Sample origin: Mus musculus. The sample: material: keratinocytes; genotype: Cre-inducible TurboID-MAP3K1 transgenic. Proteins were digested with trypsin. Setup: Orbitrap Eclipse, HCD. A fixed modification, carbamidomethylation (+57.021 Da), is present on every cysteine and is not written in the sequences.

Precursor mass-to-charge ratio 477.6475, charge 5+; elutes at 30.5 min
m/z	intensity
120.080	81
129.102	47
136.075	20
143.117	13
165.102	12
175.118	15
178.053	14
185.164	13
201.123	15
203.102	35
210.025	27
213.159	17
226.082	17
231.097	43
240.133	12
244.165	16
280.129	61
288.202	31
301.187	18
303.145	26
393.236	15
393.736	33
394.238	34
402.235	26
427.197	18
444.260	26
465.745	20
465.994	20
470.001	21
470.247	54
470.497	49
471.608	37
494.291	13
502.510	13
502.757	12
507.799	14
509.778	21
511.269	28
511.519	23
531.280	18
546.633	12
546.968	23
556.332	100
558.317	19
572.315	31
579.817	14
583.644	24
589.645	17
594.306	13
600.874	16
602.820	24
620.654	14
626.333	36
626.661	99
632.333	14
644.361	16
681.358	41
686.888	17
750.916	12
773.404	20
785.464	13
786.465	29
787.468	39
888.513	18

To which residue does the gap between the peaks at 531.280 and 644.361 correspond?
The difference is 113.081, which corresponds to leucine or isoleucine (L/I), residue mass 113.084.

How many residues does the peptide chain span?
20 residues in total.

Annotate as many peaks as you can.
244.17 = y(2); 301.19 = y(3); 402.24 = y(4); 531.28 = y(5); 644.36 = y(6); 773.40 = y(7); 579.82 = y(10)++; 686.89 = y(12)++; 750.92 = y(13)++; 546.63 = y(14)+++; 589.65 = y(15)+++; 632.33 = y(16)+++; 681.36 = y(17)+++; 129.10 = y(1)-H2O; 226.08 = b(2)-H2O; 120.08 = imm F; 546.97 = y(14)+++ isotope

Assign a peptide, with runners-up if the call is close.
* ENVFQEHQTLKEKELETGPK: high, 99%

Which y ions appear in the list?
y2, y3, y4, y5, y6, y7, y10, y12, y13, y14, y15, y16 and y17.

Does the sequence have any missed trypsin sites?
n = 2; after K11 and K13.

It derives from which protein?
Src substrate cortactin (Cttn, Q60598), residues 60 to 79.